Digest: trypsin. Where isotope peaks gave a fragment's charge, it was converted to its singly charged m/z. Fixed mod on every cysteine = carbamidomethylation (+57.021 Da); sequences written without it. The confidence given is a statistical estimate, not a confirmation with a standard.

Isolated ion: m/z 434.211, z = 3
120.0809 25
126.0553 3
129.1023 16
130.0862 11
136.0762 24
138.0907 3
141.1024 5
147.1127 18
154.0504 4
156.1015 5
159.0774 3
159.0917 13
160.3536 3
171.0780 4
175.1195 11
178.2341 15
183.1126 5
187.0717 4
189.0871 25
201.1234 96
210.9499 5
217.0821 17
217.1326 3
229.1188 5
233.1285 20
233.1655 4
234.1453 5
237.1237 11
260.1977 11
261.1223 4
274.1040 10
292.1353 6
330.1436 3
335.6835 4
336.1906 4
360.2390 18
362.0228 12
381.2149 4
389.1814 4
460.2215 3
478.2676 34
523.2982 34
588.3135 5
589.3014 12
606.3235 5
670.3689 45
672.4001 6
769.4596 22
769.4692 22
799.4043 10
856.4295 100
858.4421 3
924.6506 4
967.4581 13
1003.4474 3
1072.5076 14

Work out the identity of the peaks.
175.1195 [y1+ +R] | 360.2390 [y3+ +GK] | 523.2982 [y4+ +Y] | 670.3689 [y5+ +F] | 335.6835 [y5++] | 799.4043 [y6+ +E] | 856.4295 [y7+ +G] | 1072.5076 [y9+ +SE] | 229.1188 [b2+ +DL] | 967.4581 [y8-H2O+] | 201.1234 [a2+] | 159.0774 [EG-CO internal] | 187.0717 [EG internal] | 189.0871 [SE-CO internal] | 217.0821 [SE internal] | 274.1040 [SEG internal] | 120.0809 [F immonium] | 136.0762 [Y immonium]

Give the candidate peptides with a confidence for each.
{"DLSEGEFYGKR": 0.99}

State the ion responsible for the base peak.
At m/z 856.4295: y7+, corresponding to the last 7 residues (GEFYGKR), charge 1+.

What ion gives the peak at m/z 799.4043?
Peak m/z 799.4043 -> y6+: the last 6 residues (EFYGKR), charge 1+.

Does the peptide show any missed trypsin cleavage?
The chain stayed uncut after K10, which makes 1.

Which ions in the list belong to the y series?
y1, y3, y4, y5, y6, y7 and y9.